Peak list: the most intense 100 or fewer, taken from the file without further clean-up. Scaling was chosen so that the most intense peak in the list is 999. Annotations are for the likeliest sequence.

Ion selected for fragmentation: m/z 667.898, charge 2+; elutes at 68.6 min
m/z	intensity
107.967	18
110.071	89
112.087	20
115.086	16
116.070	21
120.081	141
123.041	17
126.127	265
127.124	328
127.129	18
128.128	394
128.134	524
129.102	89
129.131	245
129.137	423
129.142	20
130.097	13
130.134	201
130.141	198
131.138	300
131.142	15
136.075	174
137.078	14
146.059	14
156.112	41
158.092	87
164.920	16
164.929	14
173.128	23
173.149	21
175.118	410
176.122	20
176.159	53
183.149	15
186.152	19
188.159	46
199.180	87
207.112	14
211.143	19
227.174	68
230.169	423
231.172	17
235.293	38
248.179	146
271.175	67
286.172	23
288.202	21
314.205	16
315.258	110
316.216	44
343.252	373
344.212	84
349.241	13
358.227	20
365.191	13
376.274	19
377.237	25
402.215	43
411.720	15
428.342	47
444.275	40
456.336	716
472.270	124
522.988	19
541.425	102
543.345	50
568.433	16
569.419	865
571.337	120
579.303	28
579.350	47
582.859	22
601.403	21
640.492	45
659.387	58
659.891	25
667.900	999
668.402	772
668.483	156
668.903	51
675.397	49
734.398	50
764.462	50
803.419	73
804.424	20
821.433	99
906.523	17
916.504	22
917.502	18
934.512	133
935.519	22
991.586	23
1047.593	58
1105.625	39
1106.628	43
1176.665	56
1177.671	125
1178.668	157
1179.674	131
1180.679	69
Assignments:
ion	m/z
y1	175.118
y2	288.202
y5	601.403
y6	764.462
y8	991.586
b1	344.212
b2	472.270
b3	571.337
b4	734.398
b5	821.433
b6	934.512
b7	1047.593
y1-17	158.092
y2-17	271.175
b5-18	803.419
b6-18	916.504
a1	316.216
a2	444.275
a3	543.345
a6	906.523
precursor-17^2	659.387
precursor^2	667.900
int(SLL)	314.205
imm R-17	112.087
imm Y	136.075
tag ion	230.169
tag reporter	126.127
tag reporter	127.124
tag reporter	127.129
tag reporter	128.128
tag reporter	128.134
tag reporter	129.131
tag reporter	129.137
tag reporter	129.142
tag reporter	130.134
tag reporter	130.141
tag reporter	131.138
tag reporter	131.142
imm Y+i	137.078
y1+i	176.122
tag ion+i	231.172
precursor-17^2+i	659.891
precursor^2+i	668.402
precursor^2+2i	668.903
b5-18+i	804.424
b6-18+i	917.502
b6+i	935.519
Possible identities:
1. (tmt)-NQVYSLLLR	very strong, 99%
Elemental formula: C58[13C]4H104N15[15N]O16 | Monoisotopic mass: 1333.7921 Da | Residues whose order the peaks leave open: none

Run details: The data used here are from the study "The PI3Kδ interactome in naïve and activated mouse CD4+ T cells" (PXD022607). The sample is from Mus musculus. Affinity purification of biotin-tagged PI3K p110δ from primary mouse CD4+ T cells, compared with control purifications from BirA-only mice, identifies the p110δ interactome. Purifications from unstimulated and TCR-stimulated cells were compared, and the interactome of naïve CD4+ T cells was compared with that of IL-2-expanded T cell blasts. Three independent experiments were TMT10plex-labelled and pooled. Sample conditions: material: CD4+ T cell blasts; extract: streptavidin affinity purification; mixed: p110δ-AviTag vs control pull-down, unstimulated vs TCR-stimulated. Proteins were proteolysed with trypsin. Instrument: Q Exactive Plus; fragmentation: HCD.